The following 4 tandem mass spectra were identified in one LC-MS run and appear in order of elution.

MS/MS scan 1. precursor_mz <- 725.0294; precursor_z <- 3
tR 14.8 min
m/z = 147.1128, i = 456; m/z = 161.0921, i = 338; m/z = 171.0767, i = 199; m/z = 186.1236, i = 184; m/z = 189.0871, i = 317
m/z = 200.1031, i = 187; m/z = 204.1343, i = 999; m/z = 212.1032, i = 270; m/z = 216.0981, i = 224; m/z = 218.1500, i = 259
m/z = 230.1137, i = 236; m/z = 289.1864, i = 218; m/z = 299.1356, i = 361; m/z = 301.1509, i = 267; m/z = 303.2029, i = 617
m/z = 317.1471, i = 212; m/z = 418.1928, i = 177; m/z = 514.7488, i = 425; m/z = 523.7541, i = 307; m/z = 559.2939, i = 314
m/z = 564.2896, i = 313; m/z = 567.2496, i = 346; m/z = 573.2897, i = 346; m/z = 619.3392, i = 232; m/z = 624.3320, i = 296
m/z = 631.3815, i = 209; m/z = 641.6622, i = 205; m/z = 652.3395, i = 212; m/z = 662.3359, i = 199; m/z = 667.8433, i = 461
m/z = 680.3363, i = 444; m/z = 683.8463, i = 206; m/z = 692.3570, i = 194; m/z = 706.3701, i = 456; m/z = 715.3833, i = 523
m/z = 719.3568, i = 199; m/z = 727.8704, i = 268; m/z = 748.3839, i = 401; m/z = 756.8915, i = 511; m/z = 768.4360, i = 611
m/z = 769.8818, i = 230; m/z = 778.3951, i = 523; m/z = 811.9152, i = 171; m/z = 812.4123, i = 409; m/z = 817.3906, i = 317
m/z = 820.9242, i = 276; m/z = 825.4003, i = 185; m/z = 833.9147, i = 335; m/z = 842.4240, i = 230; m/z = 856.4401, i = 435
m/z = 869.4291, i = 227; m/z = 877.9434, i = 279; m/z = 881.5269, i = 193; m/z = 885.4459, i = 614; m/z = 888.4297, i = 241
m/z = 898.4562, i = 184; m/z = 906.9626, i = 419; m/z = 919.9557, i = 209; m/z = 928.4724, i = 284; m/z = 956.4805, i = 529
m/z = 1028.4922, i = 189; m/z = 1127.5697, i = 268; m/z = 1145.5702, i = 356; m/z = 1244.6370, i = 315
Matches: {"AVTREDAEGVVSAEMRNNPK": "high"}
Chemical formula: C88H149N29O33S | Share of listed intensity explained: 18% | Neutral mass: 2172.066 Da | Residues the ladder does not order: A1-G9, S12-A13, E14-P19
Ion assignments:
m/z = 147.1128, i = 456, assignment = y1+; m/z = 161.0921, i = 338, assignment = ?; m/z = 171.0767, i = 199, assignment = ?; m/z = 186.1236, i = 184, assignment = ?; m/z = 189.0871, i = 317, assignment = ?
m/z = 200.1031, i = 187, assignment = ?; m/z = 204.1343, i = 999, assignment = ?; m/z = 212.1032, i = 270, assignment = ?; m/z = 216.0981, i = 224, assignment = ?; m/z = 218.1500, i = 259, assignment = ?
m/z = 230.1137, i = 236, assignment = ?; m/z = 289.1864, i = 218, assignment = ?; m/z = 299.1356, i = 361, assignment = ?; m/z = 301.1509, i = 267, assignment = ?; m/z = 303.2029, i = 617, assignment = ?
m/z = 317.1471, i = 212, assignment = ?; m/z = 418.1928, i = 177, assignment = ?; m/z = 514.7488, i = 425, assignment = b10++; m/z = 523.7541, i = 307, assignment = y9++; m/z = 559.2939, i = 314, assignment = ?
m/z = 564.2896, i = 313, assignment = b11++; m/z = 567.2496, i = 346, assignment = ?; m/z = 573.2897, i = 346, assignment = y10++; m/z = 619.3392, i = 232, assignment = ?; m/z = 624.3320, i = 296, assignment = ?
m/z = 631.3815, i = 209, assignment = ?; m/z = 641.6622, i = 205, assignment = ?; m/z = 652.3395, i = 212, assignment = ?; m/z = 662.3359, i = 199, assignment = ?; m/z = 667.8433, i = 461, assignment = ?
m/z = 680.3363, i = 444, assignment = ?; m/z = 683.8463, i = 206, assignment = ?; m/z = 692.3570, i = 194, assignment = ?; m/z = 706.3701, i = 456, assignment = ?; m/z = 715.3833, i = 523, assignment = ?
m/z = 719.3568, i = 199, assignment = p-NH3+++; m/z = 727.8704, i = 268, assignment = ?; m/z = 748.3839, i = 401, assignment = ?; m/z = 756.8915, i = 511, assignment = ?; m/z = 768.4360, i = 611, assignment = ?
m/z = 769.8818, i = 230, assignment = ?; m/z = 778.3951, i = 523, assignment = ?; m/z = 811.9152, i = 171, assignment = ?; m/z = 812.4123, i = 409, assignment = ?; m/z = 817.3906, i = 317, assignment = ?
m/z = 820.9242, i = 276, assignment = ?; m/z = 825.4003, i = 185, assignment = ?; m/z = 833.9147, i = 335, assignment = ?; m/z = 842.4240, i = 230, assignment = b16-H2O++; m/z = 856.4401, i = 435, assignment = ?
m/z = 869.4291, i = 227, assignment = ?; m/z = 877.9434, i = 279, assignment = ?; m/z = 881.5269, i = 193, assignment = ?; m/z = 885.4459, i = 614, assignment = ?; m/z = 888.4297, i = 241, assignment = y7+
m/z = 898.4562, i = 184, assignment = ?; m/z = 906.9626, i = 419, assignment = ?; m/z = 919.9557, i = 209, assignment = ?; m/z = 928.4724, i = 284, assignment = ?; m/z = 956.4805, i = 529, assignment = ?
m/z = 1028.4922, i = 189, assignment = b10+; m/z = 1127.5697, i = 268, assignment = b11+; m/z = 1145.5702, i = 356, assignment = y10+; m/z = 1244.6370, i = 315, assignment = y11+
Probably co-isolated: LSGGDHIHAGTVVGK, 2+, precursor 724.39. Ions: y2+ (204.13); y3+ (303.20); b6+ (567.25); b7+ (680.34); y8+ (768.44); b8+ (817.39)

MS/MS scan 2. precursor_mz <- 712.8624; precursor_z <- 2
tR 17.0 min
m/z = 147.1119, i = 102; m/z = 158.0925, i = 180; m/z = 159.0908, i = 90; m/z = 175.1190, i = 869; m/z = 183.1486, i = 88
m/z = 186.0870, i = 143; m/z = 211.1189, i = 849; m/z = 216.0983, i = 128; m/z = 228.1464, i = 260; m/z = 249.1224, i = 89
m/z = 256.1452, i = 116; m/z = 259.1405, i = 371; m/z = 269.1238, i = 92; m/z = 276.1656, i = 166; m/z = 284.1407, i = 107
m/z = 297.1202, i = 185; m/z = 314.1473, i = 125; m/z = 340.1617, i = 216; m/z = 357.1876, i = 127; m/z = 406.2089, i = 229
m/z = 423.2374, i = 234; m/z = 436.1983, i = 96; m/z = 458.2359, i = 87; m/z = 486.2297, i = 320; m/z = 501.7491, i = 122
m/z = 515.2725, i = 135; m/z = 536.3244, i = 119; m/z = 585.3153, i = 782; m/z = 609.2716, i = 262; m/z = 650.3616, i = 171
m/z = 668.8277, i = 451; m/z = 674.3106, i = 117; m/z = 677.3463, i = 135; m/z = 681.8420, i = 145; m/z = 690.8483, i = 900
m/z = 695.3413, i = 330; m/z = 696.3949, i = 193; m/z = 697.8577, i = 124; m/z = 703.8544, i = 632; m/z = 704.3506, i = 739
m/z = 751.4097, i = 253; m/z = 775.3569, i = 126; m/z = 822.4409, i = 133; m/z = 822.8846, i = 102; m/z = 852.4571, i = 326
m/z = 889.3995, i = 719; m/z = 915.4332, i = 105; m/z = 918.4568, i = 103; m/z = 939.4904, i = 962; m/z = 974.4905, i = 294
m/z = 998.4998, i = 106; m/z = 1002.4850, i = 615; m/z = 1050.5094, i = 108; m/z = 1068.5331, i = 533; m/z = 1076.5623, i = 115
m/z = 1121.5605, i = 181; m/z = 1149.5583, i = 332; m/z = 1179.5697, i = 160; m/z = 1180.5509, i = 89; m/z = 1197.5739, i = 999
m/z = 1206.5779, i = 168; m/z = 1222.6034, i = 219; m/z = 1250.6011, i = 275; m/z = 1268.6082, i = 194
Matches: {"AREESTTNLFTR": "very high"}
Chemical formula: C59H97N19O22 | Share of listed intensity explained: 72% | Neutral mass: 1423.710 Da | Residues the ladder does not order: none
Ion assignments:
m/z = 147.1119, i = 102, assignment = ?; m/z = 158.0925, i = 180, assignment = y1-NH3+; m/z = 159.0908, i = 90, assignment = ?; m/z = 175.1190, i = 869, assignment = y1+; m/z = 183.1486, i = 88, assignment = ?
m/z = 186.0870, i = 143, assignment = ?; m/z = 211.1189, i = 849, assignment = b2-NH3+; m/z = 216.0983, i = 128, assignment = int(TN); m/z = 228.1464, i = 260, assignment = b2+; m/z = 249.1224, i = 89, assignment = int(FT)
m/z = 256.1452, i = 116, assignment = ?; m/z = 259.1405, i = 371, assignment = y2-NH3+; m/z = 269.1238, i = 92, assignment = ?; m/z = 276.1656, i = 166, assignment = y2+; m/z = 284.1407, i = 107, assignment = ?
m/z = 297.1202, i = 185, assignment = ?; m/z = 314.1473, i = 125, assignment = ?; m/z = 340.1617, i = 216, assignment = b3-NH3+; m/z = 357.1876, i = 127, assignment = b3+; m/z = 406.2089, i = 229, assignment = y3-NH3+
m/z = 423.2374, i = 234, assignment = y3+; m/z = 436.1983, i = 96, assignment = b8-H2O++; m/z = 458.2359, i = 87, assignment = a4+; m/z = 486.2297, i = 320, assignment = b4+; m/z = 501.7491, i = 122, assignment = b9++
m/z = 515.2725, i = 135, assignment = ?; m/z = 536.3244, i = 119, assignment = y4+; m/z = 585.3153, i = 782, assignment = ?; m/z = 609.2716, i = 262, assignment = ?; m/z = 650.3616, i = 171, assignment = y5+
m/z = 668.8277, i = 451, assignment = y11-NH3++; m/z = 674.3106, i = 117, assignment = b6+; m/z = 677.3463, i = 135, assignment = y11++; m/z = 681.8420, i = 145, assignment = ?; m/z = 690.8483, i = 900, assignment = ?
m/z = 695.3413, i = 330, assignment = ?; m/z = 696.3949, i = 193, assignment = ?; m/z = 697.8577, i = 124, assignment = ?; m/z = 703.8544, i = 632, assignment = p-H2O++; m/z = 704.3506, i = 739, assignment = p-NH3++
m/z = 751.4097, i = 253, assignment = y6+; m/z = 775.3569, i = 126, assignment = b7+; m/z = 822.4409, i = 133, assignment = ?; m/z = 822.8846, i = 102, assignment = ?; m/z = 852.4571, i = 326, assignment = y7+
m/z = 889.3995, i = 719, assignment = b8+; m/z = 915.4332, i = 105, assignment = ?; m/z = 918.4568, i = 103, assignment = ?; m/z = 939.4904, i = 962, assignment = y8+; m/z = 974.4905, i = 294, assignment = a9+
m/z = 998.4998, i = 106, assignment = ?; m/z = 1002.4850, i = 615, assignment = b9+; m/z = 1050.5094, i = 108, assignment = ?; m/z = 1068.5331, i = 533, assignment = y9+; m/z = 1076.5623, i = 115, assignment = ?
m/z = 1121.5605, i = 181, assignment = a10+; m/z = 1149.5583, i = 332, assignment = b10+; m/z = 1179.5697, i = 160, assignment = y10-H2O+; m/z = 1180.5509, i = 89, assignment = y10-NH3+; m/z = 1197.5739, i = 999, assignment = y10+
m/z = 1206.5779, i = 168, assignment = ?; m/z = 1222.6034, i = 219, assignment = a11+; m/z = 1250.6011, i = 275, assignment = b11+; m/z = 1268.6082, i = 194, assignment = ?

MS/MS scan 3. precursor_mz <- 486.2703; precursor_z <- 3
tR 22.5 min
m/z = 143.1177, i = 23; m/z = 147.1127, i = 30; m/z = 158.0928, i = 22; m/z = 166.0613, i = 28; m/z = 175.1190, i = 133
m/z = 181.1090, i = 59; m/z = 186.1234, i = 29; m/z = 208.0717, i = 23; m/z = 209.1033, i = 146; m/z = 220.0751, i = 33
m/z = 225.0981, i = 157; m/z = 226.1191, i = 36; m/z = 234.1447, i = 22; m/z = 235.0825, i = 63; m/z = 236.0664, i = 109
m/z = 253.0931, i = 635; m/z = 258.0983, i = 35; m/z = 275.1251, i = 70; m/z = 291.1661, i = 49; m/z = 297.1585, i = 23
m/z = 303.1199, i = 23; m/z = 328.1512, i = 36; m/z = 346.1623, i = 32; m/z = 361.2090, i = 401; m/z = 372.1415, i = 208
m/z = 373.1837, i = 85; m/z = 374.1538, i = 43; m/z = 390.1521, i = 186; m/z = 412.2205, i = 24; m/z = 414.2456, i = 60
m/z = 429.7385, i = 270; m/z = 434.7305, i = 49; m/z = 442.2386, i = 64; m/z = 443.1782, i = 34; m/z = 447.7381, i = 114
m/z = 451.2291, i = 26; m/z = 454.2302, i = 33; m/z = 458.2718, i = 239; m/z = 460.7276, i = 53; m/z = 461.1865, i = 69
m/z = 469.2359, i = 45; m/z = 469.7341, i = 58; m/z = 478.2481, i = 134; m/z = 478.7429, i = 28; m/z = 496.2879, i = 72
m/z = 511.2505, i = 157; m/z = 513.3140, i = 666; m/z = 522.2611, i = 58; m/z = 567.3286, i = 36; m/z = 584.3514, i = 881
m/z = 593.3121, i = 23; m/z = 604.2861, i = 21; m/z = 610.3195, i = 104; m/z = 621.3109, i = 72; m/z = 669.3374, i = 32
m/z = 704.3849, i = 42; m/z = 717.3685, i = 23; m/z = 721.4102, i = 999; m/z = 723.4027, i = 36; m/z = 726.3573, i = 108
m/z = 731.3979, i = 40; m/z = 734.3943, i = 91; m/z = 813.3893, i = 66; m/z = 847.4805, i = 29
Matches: {"NVNHGVLLVGYGSK": "high"}
Chemical formula: C65H105N19O19 | Share of listed intensity explained: 9% | Source protein: Probable cysteine protease RD19D (RD19D, Q8VYS0) | Neutral mass: 1455.789 Da | Residues the ladder does not order: N1-V6
Ion assignments:
m/z = 143.1177, i = 23, assignment = ?; m/z = 147.1127, i = 30, assignment = y1+; m/z = 158.0928, i = 22, assignment = ?; m/z = 166.0613, i = 28, assignment = ?; m/z = 175.1190, i = 133, assignment = ?
m/z = 181.1090, i = 59, assignment = ?; m/z = 186.1234, i = 29, assignment = a2+; m/z = 208.0717, i = 23, assignment = ?; m/z = 209.1033, i = 146, assignment = ?; m/z = 220.0751, i = 33, assignment = ?
m/z = 225.0981, i = 157, assignment = ?; m/z = 226.1191, i = 36, assignment = ?; m/z = 234.1447, i = 22, assignment = y2+; m/z = 235.0825, i = 63, assignment = ?; m/z = 236.0664, i = 109, assignment = ?
m/z = 253.0931, i = 635, assignment = ?; m/z = 258.0983, i = 35, assignment = ?; m/z = 275.1251, i = 70, assignment = ?; m/z = 291.1661, i = 49, assignment = y3+; m/z = 297.1585, i = 23, assignment = ?
m/z = 303.1199, i = 23, assignment = ?; m/z = 328.1512, i = 36, assignment = ?; m/z = 346.1623, i = 32, assignment = ?; m/z = 361.2090, i = 401, assignment = ?; m/z = 372.1415, i = 208, assignment = ?
m/z = 373.1837, i = 85, assignment = ?; m/z = 374.1538, i = 43, assignment = ?; m/z = 390.1521, i = 186, assignment = ?; m/z = 412.2205, i = 24, assignment = ?; m/z = 414.2456, i = 60, assignment = ?
m/z = 429.7385, i = 270, assignment = ?; m/z = 434.7305, i = 49, assignment = ?; m/z = 442.2386, i = 64, assignment = ?; m/z = 443.1782, i = 34, assignment = ?; m/z = 447.7381, i = 114, assignment = ?
m/z = 451.2291, i = 26, assignment = ?; m/z = 454.2302, i = 33, assignment = y4+; m/z = 458.2718, i = 239, assignment = ?; m/z = 460.7276, i = 53, assignment = ?; m/z = 461.1865, i = 69, assignment = ?
m/z = 469.2359, i = 45, assignment = ?; m/z = 469.7341, i = 58, assignment = ?; m/z = 478.2481, i = 134, assignment = ?; m/z = 478.7429, i = 28, assignment = ?; m/z = 496.2879, i = 72, assignment = ?
m/z = 511.2505, i = 157, assignment = y5+; m/z = 513.3140, i = 666, assignment = ?; m/z = 522.2611, i = 58, assignment = ?; m/z = 567.3286, i = 36, assignment = ?; m/z = 584.3514, i = 881, assignment = ?
m/z = 593.3121, i = 23, assignment = a6+; m/z = 604.2861, i = 21, assignment = b6-NH3+; m/z = 610.3195, i = 104, assignment = y6+; m/z = 621.3109, i = 72, assignment = b6+; m/z = 669.3374, i = 32, assignment = ?
m/z = 704.3849, i = 42, assignment = ?; m/z = 717.3685, i = 23, assignment = b7-NH3+; m/z = 721.4102, i = 999, assignment = ?; m/z = 723.4027, i = 36, assignment = y7+; m/z = 726.3573, i = 108, assignment = ?
m/z = 731.3979, i = 40, assignment = ?; m/z = 734.3943, i = 91, assignment = b7+; m/z = 813.3893, i = 66, assignment = ?; m/z = 847.4805, i = 29, assignment = b8+
Probably co-isolated: C(+57.02)SGFAFER, 2+, precursor 487.22. Ions: y1+ (175.12); y3+ (451.23); y5+ (669.34); y6+ (726.36); y7+ (813.39)

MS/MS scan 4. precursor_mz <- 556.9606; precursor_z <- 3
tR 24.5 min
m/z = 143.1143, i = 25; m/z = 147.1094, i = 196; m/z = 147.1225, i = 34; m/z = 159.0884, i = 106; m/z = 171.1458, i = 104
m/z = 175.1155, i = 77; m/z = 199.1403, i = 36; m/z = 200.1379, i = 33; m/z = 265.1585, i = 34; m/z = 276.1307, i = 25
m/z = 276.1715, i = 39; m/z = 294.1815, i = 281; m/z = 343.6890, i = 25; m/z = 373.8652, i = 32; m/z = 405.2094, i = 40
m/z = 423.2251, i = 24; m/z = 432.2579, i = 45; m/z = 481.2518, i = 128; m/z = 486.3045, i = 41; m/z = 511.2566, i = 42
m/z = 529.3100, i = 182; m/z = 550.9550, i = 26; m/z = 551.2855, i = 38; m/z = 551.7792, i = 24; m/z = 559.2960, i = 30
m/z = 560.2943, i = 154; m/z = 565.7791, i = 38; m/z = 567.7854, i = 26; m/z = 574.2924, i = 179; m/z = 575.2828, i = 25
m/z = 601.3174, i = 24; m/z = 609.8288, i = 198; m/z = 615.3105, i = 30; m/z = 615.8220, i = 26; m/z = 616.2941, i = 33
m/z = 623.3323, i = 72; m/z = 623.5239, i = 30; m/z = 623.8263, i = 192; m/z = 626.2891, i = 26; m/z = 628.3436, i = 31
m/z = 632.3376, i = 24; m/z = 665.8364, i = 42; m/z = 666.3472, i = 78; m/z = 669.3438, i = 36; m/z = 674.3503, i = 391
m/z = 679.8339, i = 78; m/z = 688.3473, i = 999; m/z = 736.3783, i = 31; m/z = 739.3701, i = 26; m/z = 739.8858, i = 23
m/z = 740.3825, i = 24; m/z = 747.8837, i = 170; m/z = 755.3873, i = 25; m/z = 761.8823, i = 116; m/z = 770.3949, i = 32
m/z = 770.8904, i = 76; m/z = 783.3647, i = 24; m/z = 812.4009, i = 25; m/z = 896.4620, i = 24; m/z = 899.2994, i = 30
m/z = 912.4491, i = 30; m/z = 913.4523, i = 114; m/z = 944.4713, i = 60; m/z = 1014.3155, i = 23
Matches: {"RATSNRFQWVEFK": "very high"}
Chemical formula: C76H113N23O20 | Share of listed intensity explained: 48% | Neutral mass: 1667.860 Da | Residues the ladder does not order: R1-R6, F7-Q8
Ion assignments:
m/z = 143.1143, i = 25, assignment = ?; m/z = 147.1094, i = 196, assignment = ?; m/z = 147.1225, i = 34, assignment = ?; m/z = 159.0884, i = 106, assignment = ?; m/z = 171.1458, i = 104, assignment = ?
m/z = 175.1155, i = 77, assignment = ?; m/z = 199.1403, i = 36, assignment = ?; m/z = 200.1379, i = 33, assignment = ?; m/z = 265.1585, i = 34, assignment = ?; m/z = 276.1307, i = 25, assignment = ?
m/z = 276.1715, i = 39, assignment = y2-H2O+; m/z = 294.1815, i = 281, assignment = y2+; m/z = 343.6890, i = 25, assignment = b6++; m/z = 373.8652, i = 32, assignment = ?; m/z = 405.2094, i = 40, assignment = y3-H2O+
m/z = 423.2251, i = 24, assignment = y3+; m/z = 432.2579, i = 45, assignment = ?; m/z = 481.2518, i = 128, assignment = b8++; m/z = 486.3045, i = 41, assignment = ?; m/z = 511.2566, i = 42, assignment = ?
m/z = 529.3100, i = 182, assignment = ?; m/z = 550.9550, i = 26, assignment = p-H2O+++; m/z = 551.2855, i = 38, assignment = p-NH3+++; m/z = 551.7792, i = 24, assignment = ?; m/z = 559.2960, i = 30, assignment = ?
m/z = 560.2943, i = 154, assignment = ?; m/z = 565.7791, i = 38, assignment = b9-NH3++; m/z = 567.7854, i = 26, assignment = ?; m/z = 574.2924, i = 179, assignment = b9++; m/z = 575.2828, i = 25, assignment = ?
m/z = 601.3174, i = 24, assignment = ?; m/z = 609.8288, i = 198, assignment = ?; m/z = 615.3105, i = 30, assignment = b10-NH3++; m/z = 615.8220, i = 26, assignment = ?; m/z = 616.2941, i = 33, assignment = ?
m/z = 623.3323, i = 72, assignment = ?; m/z = 623.5239, i = 30, assignment = ?; m/z = 623.8263, i = 192, assignment = b10++; m/z = 626.2891, i = 26, assignment = ?; m/z = 628.3436, i = 31, assignment = ?
m/z = 632.3376, i = 24, assignment = ?; m/z = 665.8364, i = 42, assignment = ?; m/z = 666.3472, i = 78, assignment = ?; m/z = 669.3438, i = 36, assignment = b6-NH3+; m/z = 674.3503, i = 391, assignment = ?
m/z = 679.8339, i = 78, assignment = b11-NH3++; m/z = 688.3473, i = 999, assignment = b11++; m/z = 736.3783, i = 31, assignment = ?; m/z = 739.3701, i = 26, assignment = ?; m/z = 739.8858, i = 23, assignment = ?
m/z = 740.3825, i = 24, assignment = ?; m/z = 747.8837, i = 170, assignment = y12-H2O++; m/z = 755.3873, i = 25, assignment = ?; m/z = 761.8823, i = 116, assignment = b12++; m/z = 770.3949, i = 32, assignment = ?
m/z = 770.8904, i = 76, assignment = ?; m/z = 783.3647, i = 24, assignment = ?; m/z = 812.4009, i = 25, assignment = ?; m/z = 896.4620, i = 24, assignment = ?; m/z = 899.2994, i = 30, assignment = ?
m/z = 912.4491, i = 30, assignment = ?; m/z = 913.4523, i = 114, assignment = ?; m/z = 944.4713, i = 60, assignment = b8-NH3+; m/z = 1014.3155, i = 23, assignment = ?

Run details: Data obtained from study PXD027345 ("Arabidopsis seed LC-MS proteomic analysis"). Derived from Arabidopsis thaliana. The study follows total protein levels in Arabidopsis seeds at five physiological stages of germination: dry seed and 6, 26, 48 and 72 hours after imbibition, each in three biological replicates. The proteome was compared with total and polysome-associated mRNA from the same extracts to test whether changes in polysome association precede changes in protein abundance. Conditions of this sample: strain: Columbia-0; material: germinating seeds; genotype: wild type; extract: total protein, chloroform/methanol precipitation, tryptic digest. Digestion was done with trypsin. Spectra were acquired by HCD fragmentation; the instrument was Q Exactive HF.